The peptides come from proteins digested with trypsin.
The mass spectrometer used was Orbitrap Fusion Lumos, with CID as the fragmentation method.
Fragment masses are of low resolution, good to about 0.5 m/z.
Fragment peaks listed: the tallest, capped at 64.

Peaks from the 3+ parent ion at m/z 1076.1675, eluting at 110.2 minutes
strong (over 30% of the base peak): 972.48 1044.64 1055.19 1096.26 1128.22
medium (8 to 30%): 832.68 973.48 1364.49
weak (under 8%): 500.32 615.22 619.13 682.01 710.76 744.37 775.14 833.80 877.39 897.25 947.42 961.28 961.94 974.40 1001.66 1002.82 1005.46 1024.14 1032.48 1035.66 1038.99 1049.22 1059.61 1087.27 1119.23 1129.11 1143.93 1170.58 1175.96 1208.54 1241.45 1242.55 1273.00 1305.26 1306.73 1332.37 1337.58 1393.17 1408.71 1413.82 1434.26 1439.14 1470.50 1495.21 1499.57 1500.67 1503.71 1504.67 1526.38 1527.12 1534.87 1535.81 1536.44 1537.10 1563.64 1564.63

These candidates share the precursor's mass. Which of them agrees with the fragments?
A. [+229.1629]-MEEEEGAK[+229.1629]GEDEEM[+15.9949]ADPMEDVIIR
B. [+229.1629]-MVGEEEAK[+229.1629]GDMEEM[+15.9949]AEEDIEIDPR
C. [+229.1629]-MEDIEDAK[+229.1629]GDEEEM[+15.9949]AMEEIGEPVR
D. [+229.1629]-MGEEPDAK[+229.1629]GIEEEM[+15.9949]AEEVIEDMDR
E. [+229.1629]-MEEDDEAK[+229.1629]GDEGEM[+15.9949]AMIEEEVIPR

[+229.1629]-MEEEEGAK[+229.1629]GEDEEM[+15.9949]ADPMEDVIIR, labeled A. b and y ions that find a matching peak: 24 for A, 8 for B, 8 for C, 4 for D and 5 for E.

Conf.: 99%
Peak annotations: 500.32: y4; 972.48: y8; 1563.64: y13; 877.39: b5; 775.14: b10 2+; 832.68: b11 2+; 961.28: b13 2+; 1128.22: b16 2+; 1306.73: b19 2+; 1364.49: b20 2+; 1413.82: b21 2+; 973.48: y8 isotope; 1564.63: y13 isotope